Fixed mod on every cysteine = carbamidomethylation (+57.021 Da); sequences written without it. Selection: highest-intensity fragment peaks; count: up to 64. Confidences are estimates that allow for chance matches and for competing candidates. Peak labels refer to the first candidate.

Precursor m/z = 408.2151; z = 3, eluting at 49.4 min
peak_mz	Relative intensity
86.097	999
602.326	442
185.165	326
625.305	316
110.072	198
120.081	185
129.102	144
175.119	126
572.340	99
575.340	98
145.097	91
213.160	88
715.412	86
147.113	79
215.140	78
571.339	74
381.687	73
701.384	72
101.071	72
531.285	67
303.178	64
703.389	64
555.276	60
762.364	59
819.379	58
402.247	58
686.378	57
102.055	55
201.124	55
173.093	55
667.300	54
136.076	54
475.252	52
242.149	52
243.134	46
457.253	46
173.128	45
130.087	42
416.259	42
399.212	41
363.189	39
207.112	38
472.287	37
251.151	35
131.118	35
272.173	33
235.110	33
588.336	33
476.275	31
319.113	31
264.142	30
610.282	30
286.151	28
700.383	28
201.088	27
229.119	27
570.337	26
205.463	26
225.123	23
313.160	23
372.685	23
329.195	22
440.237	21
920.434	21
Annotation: y1 +R 175.12; y3 +HS 399.21; y5 +PE 625.31; y5^2 313.16; y6 +H 762.36; y6^2 381.69; y9^2 +SFL 555.28; b2 +LS 201.12; y6-18^2 372.69; a2 173.13; internal SF-28 207.11; internal SF 235.11; internal LH 251.15; imm L/I 86.10; imm E 102.06; imm H 110.07; imm F 120.08
Peptide call: LSFLHPEHSR (prob. 98%)
Precursor error: -1.6 ppm
Backbone bonds with an ion: 6 of 9
Taxon: Homo sapiens
Residues whose order the peaks leave open: F3-L4, P6-E7, H8-S9

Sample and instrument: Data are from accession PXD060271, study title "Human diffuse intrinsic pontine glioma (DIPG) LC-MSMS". Species sampled: Homo sapiens. Proteins were digested with trypsin. Instrument: Q Exactive HF (fragmentation by HCD).